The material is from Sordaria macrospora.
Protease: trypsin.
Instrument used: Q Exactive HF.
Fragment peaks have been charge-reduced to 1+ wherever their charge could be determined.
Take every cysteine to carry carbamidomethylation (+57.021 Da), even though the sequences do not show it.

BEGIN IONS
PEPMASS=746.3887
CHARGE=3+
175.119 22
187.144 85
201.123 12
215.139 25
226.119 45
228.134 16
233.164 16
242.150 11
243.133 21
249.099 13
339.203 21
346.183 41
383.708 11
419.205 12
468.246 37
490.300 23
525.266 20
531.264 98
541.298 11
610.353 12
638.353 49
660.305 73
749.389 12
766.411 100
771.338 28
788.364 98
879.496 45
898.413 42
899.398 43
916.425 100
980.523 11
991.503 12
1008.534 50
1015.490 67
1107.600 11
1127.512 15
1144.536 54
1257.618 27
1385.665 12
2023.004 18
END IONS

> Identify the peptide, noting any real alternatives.
TIPQLEGLQIEVQQEGQGNR
Chance of being right: 99%

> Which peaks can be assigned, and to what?
175.119 -> y1, 187.144 -> a2, 215.139 -> b2, 226.119 -> internal PQ, 228.134 -> internal VQ, 242.150 -> internal QL, 243.133 -> internal LE, 339.203 -> internal IPQ, 346.183 -> y3, 468.246 -> internal PQLE, 525.266 -> internal PQLEG, 531.264 -> y5, 638.353 -> internal PQLEGL, 660.305 -> y6, 771.338 -> y7-NH3, 788.364 -> y7, 898.413 -> y8-H2O, 899.398 -> y8-NH3, 916.425 -> y8, 1015.490 -> y9, 1127.512 -> y10-NH3, 1144.536 -> y10, 1257.618 -> y11, 1385.665 -> y12, 2023.004 -> y18

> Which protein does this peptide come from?
peptidylprolyl isomerase (SMACR_04446, A0A8S8ZUN0), residues 58 to 77.